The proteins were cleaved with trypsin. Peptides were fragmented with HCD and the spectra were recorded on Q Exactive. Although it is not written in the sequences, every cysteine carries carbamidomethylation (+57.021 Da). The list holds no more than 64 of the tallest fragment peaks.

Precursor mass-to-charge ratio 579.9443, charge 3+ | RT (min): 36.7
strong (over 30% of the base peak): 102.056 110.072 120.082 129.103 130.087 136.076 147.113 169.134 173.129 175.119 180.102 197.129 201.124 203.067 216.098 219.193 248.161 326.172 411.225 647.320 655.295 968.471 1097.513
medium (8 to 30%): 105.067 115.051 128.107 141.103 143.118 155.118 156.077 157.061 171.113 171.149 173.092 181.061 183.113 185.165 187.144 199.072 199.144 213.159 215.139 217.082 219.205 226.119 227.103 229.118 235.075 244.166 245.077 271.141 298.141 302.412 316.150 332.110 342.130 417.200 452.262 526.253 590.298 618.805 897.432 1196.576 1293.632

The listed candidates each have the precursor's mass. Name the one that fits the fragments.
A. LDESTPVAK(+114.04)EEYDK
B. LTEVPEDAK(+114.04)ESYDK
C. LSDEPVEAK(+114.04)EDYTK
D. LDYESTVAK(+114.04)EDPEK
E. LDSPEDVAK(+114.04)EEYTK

Candidate C: LSDEPVEAK(+114.04)EDYTK.

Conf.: confident
Peaks accounted for:
imm(E)	102.056
y1-H2O	129.103
y1-NH3	130.087
imm(Y)	136.076
y1	147.113
a2	173.129
b2-H2O	183.113
b2	201.124
y2	248.161
b3-H2O	298.141
b3	316.150
int EPV	326.172
int SDE	332.110
int DEP	342.130
y3	411.225
y4	526.253
y10 2+	647.320
y5	655.295
y6	897.432
y7	968.471
y8	1097.513
y9	1196.576
y10	1293.632